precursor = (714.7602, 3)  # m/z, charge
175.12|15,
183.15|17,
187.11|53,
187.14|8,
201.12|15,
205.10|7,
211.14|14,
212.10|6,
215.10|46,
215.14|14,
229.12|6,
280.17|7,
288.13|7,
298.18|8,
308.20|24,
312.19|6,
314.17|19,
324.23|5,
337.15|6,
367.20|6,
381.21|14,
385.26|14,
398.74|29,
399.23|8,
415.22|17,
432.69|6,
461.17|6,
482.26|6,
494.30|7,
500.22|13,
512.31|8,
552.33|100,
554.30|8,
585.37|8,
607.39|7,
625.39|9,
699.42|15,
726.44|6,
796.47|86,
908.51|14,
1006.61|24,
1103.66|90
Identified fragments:
m/z 175.12: y1 +R
m/z 385.26: y3 +PL
m/z 585.37: y5 +SI
m/z 699.42: y6 +N
m/z 796.47: y7 +P
m/z 398.74: y7 2+
m/z 1006.61: y9 +PI
m/z 1103.66: y10 +P
m/z 552.33: y10 2+
m/z 215.10: b2 +DV
m/z 314.17: b3 +V
m/z 415.22: b4 +T
m/z 908.51: b9-H2O
m/z 187.11: a2
m/z 183.15: int. PL-CO
m/z 187.14: int. TL-CO
m/z 201.12: int. VT
m/z 211.14: int. PL
m/z 212.10: int. PN
m/z 215.14: int. TL
m/z 280.17: int. VTP-H2O
m/z 298.18: int. VTP
m/z 308.20: int. LPP
m/z 312.19: int. TPL
m/z 324.23: int. LLP
m/z 512.31: int. PLSTL
m/z 625.39: int. PLSTLL
Putative IDs:
1. DVVTPLSTLLPPIPNSIPLR (confidence 99%)
Modifications: none
Theoretical neutral mass: 2141.2460 Da
Error: +6.0 ppm
Share of listed intensity explained: 86%
Cleavages seen: 10 of 19
Protein match: Isoform 2 of Zinc finger CCCH domain-containing protein 18 (Zc3h18, Q0P678-2)
Residues: 226-245
Protein's organism: Mus musculus
Measured neutral mass: 2141.259 Da

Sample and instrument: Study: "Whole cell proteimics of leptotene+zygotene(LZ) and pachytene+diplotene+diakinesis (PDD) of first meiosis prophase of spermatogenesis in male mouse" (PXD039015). Sample source (organism): Mus musculus. The peptides come from proteins digested with trypsin. The fragmentation method was HCD, and the measurements were made on Q Exactive Plus.